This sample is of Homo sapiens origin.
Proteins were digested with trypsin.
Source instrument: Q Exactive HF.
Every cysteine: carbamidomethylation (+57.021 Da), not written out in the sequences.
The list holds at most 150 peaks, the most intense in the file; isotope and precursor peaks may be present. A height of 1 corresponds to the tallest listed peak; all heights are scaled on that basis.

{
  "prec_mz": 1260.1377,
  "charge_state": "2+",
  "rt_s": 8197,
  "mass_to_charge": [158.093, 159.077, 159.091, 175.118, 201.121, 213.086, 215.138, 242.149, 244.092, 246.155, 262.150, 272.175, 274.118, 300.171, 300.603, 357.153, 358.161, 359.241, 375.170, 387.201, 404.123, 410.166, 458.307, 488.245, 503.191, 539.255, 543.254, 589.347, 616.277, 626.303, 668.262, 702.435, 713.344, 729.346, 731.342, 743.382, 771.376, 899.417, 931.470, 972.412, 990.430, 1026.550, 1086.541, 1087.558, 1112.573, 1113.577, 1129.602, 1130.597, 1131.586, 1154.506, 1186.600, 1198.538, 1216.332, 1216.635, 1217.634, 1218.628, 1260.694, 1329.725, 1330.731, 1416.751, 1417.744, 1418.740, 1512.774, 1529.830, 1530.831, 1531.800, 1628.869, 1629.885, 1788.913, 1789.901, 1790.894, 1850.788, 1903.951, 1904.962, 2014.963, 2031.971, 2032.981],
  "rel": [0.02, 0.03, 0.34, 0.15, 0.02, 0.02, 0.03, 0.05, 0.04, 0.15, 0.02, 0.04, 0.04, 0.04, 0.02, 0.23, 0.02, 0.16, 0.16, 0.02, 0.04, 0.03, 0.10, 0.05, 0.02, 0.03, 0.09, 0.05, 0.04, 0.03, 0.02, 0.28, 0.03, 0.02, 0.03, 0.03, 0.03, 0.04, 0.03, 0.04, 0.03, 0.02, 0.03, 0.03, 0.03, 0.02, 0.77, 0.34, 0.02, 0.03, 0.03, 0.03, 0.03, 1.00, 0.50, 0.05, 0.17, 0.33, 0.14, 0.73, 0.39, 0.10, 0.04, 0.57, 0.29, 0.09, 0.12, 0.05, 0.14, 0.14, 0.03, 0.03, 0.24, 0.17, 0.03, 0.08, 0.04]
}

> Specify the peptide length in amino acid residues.
22 residues long.

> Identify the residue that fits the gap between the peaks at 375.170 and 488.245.
Observed 113.075, residue mass 113.084, matched to leucine or isoleucine (L/I).

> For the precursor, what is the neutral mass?
It is 2518.261 Da, since (m/z − 1.00728) × 2 gives that value.

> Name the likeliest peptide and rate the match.
TSWLQDCVLSLSPTNDLMVIAR (0.99)

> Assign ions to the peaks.
175.118  y1+
246.155  y2+
359.241  y3+
458.307  y4+
589.347  y5+
702.435  y6+
1129.602  y10+
1216.635  y11+
1329.725  y12+
1416.751  y13+
1529.830  y14+
1628.869  y15+
1788.913  y16+
1903.951  y17+
375.170  b3+
488.245  b4+
731.342  b6+
990.430  b8+
158.093  y1-NH3+
1112.573  y10-NH3+
1512.774  y14-NH3+
2014.963  y18-NH3+
357.153  b3-H2O+
972.412  b8-H2O+
201.121  internal LS
242.149  internal LQ
244.092  internal QD
272.175  internal WL-CO
274.118  internal SW
300.171  internal WL
387.201  internal SWL
404.123  internal QDC
503.191  internal QDCV
543.254  internal WLQD
159.091  immonium W
1113.577  y10-NH3+ 13C
1130.597  y10+ 13C
1217.634  y11+ 13C
1218.628  y11+ 13C2
1330.731  y12+ 13C
1417.744  y13+ 13C
1418.740  y13+ 13C2
1530.831  y14+ 13C
1629.885  y15+ 13C
1904.962  y17+ 13C

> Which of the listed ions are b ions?
b3, b4, b6 and b8.